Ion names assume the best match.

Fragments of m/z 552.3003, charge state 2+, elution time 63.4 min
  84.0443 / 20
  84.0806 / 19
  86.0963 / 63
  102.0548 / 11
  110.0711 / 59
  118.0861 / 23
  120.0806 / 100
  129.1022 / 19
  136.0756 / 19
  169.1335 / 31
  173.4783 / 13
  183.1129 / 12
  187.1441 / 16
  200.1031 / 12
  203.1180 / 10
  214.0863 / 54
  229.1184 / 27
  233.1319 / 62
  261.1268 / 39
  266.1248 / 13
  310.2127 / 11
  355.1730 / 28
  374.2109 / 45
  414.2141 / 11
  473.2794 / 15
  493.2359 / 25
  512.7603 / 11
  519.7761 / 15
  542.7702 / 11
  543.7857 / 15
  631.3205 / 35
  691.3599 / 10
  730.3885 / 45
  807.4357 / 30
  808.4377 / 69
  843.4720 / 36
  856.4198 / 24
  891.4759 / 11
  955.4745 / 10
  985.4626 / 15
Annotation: 355.1730 is y3; 631.3205 is y5; 730.3885 is y6; 843.4720 is y7; 261.1268 is b2; 374.2109 is b3; 473.2794 is b4; 200.1031 is y2-H2O; 310.2127 is b3-CH4SO; 233.1319 is a2; 543.7857 is p-NH3²⁺; 266.1248 is int HQ; 414.2141 is int YLH; 84.0443 is immonium Q-NH3; 86.0963 is immonium L/I; 110.0711 is immonium H; 136.0756 is immonium Y
Leading candidate: M[+15.9949]LLVYLHQA, secure
Mods: oxidation on M1
Formula: C51H82N12O13S
Monoisotopic mass: 1102.5845 Da
Mass error: +1.4 ppm
Share of listed intensity explained: 48%
From protein: Homocysteine-responsive endoplasmic reticulum-resident ubiquitin-like domain member 2 protein (HERPUD2, Q9BSE4)
Residues the ladder does not order: M1-L2, Y5-L6, H7-A9

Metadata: The sample was prepared from Homo sapiens. The sample: run type: fraction series; strain: SK-N-MC expressing HLA-A*02:01; material: cells; health: Ewing sarcoma; treatment: interferon gamma; dose: 100 IU/mL; time: 24 h; extract: HLA class I peptides (bb7.2 immunoprecipitation); fraction: 6. Sample preparation did not include digestion with a protease. Fragmentation: HCD; instrument: Orbitrap Fusion.